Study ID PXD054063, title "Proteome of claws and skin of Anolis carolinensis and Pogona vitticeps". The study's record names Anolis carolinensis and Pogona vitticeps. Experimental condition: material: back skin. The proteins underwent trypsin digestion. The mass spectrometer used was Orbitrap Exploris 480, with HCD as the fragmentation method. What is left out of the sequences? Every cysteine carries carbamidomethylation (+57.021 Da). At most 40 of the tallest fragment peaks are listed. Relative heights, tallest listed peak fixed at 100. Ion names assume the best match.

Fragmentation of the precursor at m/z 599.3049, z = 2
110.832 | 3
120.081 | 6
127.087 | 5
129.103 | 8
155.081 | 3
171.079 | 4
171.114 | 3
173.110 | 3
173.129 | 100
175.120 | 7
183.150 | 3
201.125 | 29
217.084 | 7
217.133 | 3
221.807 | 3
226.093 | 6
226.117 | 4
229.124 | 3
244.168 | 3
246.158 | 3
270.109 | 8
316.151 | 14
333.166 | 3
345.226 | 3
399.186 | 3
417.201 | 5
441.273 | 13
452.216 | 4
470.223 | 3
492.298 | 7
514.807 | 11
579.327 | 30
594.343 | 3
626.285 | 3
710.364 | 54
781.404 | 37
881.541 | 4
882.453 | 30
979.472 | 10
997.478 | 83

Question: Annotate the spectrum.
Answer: [(175.120, "y_1+ +R"), (246.158, "y_2+ +A"), (345.226, "y_3+ +V"), (492.298, "y_4+ +F"), (579.327, "y_5+ +S"), (710.364, "y_6+ +M"), (781.404, "y_7+ +A"), (882.453, "y_8+ +T"), (997.478, "y_9+ +D"), (201.125, "b_2+ +SL"), (316.151, "b_3+ +D"), (417.201, "b_4+ +T"), (979.472, "y_9-H2O+"), (399.186, "b_4-H2O+"), (470.223, "b_5-H2O+"), (173.129, "a_2+"), (171.114, "VA internal"), (217.084, "DT internal"), (120.081, "imm. F")]

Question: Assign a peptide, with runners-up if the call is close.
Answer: SLDTAMSFVAR (99%)